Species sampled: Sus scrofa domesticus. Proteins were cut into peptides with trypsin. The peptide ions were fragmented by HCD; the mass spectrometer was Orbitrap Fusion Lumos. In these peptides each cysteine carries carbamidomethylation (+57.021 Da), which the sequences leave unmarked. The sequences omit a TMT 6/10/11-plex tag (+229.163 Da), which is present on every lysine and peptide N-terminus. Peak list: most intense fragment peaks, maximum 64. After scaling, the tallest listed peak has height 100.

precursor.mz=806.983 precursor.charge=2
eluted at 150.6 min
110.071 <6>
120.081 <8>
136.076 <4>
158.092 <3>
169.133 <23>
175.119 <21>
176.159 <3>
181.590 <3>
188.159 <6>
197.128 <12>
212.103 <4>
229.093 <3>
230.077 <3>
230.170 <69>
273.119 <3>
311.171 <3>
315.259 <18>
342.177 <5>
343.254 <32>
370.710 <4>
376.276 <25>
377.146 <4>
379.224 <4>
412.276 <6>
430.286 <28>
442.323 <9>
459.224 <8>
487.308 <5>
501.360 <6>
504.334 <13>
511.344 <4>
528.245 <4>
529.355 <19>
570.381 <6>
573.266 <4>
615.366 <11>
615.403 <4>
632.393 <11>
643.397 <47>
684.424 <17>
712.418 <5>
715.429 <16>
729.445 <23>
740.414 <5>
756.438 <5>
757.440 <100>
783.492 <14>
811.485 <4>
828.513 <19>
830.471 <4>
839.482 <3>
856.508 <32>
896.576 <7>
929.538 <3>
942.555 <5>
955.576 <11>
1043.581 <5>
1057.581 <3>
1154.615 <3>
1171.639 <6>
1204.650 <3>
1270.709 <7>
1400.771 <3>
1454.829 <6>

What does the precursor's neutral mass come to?
From (m/z − 1.00728) × 2 we get 1611.951 Da.

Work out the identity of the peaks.
230.170: tag ion
343.254: b1+
175.119: y1+
315.259: a1+
684.424: b4+
783.492: b5+
442.323: b2+
896.576: b6+
1270.709: y11+
570.381: b3+
1171.639: y10+
342.177: int. VQN
1043.581: y9+
830.471: y7+
1154.615: y10-NH3+
158.092: y1-NH3+
273.119: y2-NH3+
929.538: y8+

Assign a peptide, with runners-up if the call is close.
LVQNVIQTVVDR - confident
Likely co-fragmented peptide: ISVNNVVPVFDNLM[Oxidation]QQK (3+), giving y1+ 376.276, b2+ 430.286, y2+ 504.334, b3+ 529.355, y3+ 632.393, b4+ 643.397, b5+ 757.440, b6+ 856.508, b7+ 955.576